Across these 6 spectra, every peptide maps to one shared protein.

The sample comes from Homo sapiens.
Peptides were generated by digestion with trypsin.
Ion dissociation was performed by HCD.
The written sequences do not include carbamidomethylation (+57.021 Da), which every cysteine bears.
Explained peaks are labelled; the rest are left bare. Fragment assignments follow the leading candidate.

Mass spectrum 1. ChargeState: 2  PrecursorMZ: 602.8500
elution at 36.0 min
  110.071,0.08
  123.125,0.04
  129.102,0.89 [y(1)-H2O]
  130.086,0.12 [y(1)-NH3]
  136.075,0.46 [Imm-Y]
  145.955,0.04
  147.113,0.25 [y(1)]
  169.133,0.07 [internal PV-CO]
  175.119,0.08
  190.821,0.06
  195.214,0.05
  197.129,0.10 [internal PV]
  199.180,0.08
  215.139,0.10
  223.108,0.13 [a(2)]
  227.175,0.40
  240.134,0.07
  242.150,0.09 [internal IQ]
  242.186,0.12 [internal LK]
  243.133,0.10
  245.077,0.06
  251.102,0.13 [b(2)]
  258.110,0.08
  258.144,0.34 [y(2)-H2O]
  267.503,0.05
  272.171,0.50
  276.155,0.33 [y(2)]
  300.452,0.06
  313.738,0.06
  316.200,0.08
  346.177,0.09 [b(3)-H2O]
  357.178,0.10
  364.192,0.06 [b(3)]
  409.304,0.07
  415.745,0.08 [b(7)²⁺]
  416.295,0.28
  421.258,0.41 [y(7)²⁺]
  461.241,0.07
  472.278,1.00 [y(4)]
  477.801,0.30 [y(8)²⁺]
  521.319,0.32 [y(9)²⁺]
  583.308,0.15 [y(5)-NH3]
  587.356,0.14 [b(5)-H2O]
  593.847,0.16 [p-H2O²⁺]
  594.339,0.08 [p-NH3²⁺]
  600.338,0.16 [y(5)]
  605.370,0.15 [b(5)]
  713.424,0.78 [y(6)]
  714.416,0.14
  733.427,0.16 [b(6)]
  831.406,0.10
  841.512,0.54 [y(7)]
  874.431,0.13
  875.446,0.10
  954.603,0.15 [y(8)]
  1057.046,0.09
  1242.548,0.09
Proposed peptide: YSLKIQPVEK
Estimated probability: 0.99
Alternatives: none

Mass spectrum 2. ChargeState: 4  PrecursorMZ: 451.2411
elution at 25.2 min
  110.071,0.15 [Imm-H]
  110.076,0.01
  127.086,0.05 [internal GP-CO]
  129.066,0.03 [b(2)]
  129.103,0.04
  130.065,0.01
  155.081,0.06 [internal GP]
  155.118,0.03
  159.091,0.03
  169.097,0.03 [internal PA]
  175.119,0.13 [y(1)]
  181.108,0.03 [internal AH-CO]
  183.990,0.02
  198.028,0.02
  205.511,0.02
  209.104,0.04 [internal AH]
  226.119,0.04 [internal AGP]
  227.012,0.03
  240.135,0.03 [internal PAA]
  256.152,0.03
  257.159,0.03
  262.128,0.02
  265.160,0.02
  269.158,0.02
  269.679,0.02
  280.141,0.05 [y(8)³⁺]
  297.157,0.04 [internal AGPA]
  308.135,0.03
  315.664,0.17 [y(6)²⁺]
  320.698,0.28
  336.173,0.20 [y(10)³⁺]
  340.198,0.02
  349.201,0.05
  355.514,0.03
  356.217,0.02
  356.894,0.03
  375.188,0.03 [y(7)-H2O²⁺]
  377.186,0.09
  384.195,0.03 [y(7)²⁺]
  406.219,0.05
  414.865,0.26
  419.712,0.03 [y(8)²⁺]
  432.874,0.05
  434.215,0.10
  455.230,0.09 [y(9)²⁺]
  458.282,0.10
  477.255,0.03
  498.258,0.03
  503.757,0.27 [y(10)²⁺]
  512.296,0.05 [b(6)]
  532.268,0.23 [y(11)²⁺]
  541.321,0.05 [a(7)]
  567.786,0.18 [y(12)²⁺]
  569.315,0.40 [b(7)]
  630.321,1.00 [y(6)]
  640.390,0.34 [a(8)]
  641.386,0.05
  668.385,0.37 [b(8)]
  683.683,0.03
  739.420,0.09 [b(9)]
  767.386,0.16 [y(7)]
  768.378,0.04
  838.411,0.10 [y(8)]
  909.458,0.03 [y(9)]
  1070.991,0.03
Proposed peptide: GAVRGAGVAGPAAHPGVSDR
Estimated probability: 0.99
Alternatives: none

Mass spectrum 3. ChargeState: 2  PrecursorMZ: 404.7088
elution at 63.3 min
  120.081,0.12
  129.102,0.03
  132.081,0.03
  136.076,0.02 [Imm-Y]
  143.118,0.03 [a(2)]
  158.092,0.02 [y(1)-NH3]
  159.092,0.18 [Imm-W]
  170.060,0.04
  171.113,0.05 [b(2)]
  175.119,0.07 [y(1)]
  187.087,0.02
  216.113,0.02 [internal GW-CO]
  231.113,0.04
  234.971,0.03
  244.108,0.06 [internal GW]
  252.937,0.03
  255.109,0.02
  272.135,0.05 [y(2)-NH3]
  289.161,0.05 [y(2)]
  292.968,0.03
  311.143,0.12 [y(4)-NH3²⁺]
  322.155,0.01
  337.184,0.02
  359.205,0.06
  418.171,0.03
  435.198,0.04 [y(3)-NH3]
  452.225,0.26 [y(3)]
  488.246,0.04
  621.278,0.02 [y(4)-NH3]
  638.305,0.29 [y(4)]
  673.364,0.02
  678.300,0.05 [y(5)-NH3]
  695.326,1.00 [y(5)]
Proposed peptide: IGWYNR
Estimated probability: 0.99
Alternatives: none

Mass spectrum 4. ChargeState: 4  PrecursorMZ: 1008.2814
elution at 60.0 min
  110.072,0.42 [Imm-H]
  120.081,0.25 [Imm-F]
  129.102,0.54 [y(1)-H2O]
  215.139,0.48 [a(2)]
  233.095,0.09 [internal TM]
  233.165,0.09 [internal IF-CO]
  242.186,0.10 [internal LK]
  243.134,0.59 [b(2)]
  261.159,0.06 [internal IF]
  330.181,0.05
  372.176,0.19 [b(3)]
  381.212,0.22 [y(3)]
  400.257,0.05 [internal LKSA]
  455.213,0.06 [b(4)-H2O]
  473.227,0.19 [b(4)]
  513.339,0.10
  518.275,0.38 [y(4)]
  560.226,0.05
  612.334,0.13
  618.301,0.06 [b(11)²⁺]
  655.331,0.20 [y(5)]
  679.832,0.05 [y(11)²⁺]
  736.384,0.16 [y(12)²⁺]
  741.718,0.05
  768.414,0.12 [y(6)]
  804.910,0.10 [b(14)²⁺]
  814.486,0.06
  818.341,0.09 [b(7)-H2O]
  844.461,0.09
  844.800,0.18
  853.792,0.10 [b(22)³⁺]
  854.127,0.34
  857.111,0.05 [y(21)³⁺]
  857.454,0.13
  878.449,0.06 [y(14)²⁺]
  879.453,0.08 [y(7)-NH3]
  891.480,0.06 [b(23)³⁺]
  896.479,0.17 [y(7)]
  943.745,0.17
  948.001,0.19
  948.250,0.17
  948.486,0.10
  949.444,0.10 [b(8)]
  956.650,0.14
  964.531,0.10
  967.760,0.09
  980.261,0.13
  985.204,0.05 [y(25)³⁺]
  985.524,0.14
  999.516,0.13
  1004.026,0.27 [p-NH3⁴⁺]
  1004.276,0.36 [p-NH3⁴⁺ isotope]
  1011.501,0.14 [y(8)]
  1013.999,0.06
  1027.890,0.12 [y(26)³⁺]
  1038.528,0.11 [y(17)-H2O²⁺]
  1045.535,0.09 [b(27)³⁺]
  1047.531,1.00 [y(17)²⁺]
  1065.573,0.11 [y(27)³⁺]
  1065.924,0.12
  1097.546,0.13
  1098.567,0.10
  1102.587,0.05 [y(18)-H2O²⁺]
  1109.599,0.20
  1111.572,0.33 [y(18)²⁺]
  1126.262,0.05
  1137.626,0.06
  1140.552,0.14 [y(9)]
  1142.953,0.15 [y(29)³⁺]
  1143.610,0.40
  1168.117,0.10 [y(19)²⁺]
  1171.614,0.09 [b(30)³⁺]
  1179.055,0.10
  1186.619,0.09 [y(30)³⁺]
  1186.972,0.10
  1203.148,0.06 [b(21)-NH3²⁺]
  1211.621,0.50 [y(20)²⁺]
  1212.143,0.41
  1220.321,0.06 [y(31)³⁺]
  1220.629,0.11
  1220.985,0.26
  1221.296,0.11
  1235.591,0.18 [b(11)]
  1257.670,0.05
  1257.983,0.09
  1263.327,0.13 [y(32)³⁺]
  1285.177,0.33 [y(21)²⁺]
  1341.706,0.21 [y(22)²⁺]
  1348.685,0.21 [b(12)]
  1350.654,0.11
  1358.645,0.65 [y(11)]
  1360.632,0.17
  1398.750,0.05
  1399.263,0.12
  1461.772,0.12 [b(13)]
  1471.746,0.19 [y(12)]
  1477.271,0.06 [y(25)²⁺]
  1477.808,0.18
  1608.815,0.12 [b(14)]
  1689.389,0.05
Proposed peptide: LEETMTMLKSAIIFSIKPLQFHIFAEDQLHHSFK
Estimated probability: 0.99
Alternatives: none

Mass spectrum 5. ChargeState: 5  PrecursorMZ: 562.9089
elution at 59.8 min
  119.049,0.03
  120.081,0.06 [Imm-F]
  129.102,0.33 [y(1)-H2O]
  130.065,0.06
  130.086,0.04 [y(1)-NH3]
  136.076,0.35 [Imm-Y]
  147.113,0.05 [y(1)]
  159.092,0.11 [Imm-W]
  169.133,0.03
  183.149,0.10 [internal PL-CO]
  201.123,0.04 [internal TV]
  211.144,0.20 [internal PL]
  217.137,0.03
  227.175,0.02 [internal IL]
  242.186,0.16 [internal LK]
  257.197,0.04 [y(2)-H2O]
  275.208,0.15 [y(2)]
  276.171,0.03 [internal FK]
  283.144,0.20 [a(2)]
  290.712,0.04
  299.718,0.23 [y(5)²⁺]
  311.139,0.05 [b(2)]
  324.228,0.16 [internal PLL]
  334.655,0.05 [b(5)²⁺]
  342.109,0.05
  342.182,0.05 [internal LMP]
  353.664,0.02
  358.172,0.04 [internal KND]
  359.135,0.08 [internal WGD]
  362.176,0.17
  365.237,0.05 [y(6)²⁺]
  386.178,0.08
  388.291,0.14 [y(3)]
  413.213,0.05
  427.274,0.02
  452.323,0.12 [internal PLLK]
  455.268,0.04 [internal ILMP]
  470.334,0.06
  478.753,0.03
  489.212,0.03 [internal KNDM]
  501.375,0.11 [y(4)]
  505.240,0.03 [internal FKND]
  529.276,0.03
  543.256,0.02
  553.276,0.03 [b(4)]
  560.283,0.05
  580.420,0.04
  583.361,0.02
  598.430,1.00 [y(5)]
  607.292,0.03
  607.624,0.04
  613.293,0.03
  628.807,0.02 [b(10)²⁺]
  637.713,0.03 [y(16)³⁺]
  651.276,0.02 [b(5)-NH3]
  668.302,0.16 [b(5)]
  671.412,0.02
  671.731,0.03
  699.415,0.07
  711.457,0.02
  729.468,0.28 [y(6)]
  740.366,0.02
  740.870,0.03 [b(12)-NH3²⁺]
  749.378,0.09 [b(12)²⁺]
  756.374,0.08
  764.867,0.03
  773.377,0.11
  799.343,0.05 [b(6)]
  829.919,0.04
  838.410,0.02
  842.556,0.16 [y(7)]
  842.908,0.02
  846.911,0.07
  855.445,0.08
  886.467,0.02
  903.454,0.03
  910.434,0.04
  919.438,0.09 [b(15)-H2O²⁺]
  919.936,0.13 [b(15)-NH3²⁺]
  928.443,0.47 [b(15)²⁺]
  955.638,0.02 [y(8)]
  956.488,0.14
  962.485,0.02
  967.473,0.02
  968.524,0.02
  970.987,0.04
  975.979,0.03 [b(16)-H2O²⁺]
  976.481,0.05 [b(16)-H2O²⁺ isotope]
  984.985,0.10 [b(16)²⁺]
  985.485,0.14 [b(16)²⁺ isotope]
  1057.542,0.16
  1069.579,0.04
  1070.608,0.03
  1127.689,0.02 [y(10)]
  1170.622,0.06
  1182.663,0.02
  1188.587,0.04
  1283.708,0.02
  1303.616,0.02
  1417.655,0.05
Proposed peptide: YFKNDMTTVRLQWGDILMPLLKK
Estimated probability: 0.99
Alternatives: none

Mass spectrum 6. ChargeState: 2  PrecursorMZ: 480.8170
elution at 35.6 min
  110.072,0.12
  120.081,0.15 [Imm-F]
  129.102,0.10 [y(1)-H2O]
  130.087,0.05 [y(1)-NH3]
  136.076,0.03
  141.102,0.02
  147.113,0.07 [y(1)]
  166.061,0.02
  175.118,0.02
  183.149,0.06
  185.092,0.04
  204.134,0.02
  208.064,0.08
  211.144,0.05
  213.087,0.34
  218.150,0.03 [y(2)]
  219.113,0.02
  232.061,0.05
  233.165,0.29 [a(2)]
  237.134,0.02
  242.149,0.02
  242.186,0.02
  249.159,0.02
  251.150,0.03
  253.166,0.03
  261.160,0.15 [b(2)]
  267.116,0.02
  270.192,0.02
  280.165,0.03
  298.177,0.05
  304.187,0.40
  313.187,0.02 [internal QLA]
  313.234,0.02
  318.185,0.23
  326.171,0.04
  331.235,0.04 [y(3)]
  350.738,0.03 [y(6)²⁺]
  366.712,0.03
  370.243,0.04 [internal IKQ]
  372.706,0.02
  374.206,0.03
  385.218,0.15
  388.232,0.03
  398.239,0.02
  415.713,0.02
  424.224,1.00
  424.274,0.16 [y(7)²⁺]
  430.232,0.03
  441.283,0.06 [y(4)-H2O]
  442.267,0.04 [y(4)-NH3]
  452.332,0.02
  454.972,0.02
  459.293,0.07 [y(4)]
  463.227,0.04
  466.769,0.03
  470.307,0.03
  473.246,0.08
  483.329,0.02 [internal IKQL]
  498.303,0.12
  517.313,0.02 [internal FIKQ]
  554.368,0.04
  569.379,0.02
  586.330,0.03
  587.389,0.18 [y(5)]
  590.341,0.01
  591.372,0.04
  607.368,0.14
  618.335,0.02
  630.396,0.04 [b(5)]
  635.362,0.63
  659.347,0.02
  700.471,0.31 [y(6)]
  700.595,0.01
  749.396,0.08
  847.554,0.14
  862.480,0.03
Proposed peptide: IFIKQLAK
Estimated probability: 0.99
Alternatives: none

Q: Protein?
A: Glucoside xylosyltransferase 1 (GXYLT1, Q4G148).

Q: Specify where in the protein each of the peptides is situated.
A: GAVRGAGVAGPAAHPGVSDR (55-74), YSLKIQPVEK (106-115), LEETMTMLKSAIIFSIKPLQFHIFAEDQLHHSFK (127-160), IGWYNR (253-258), YFKNDMTTVRLQWGDILMPLLKK (286-308), IFIKQLAK (420-427).

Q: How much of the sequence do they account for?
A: They cover 101 of 440 residues (23%).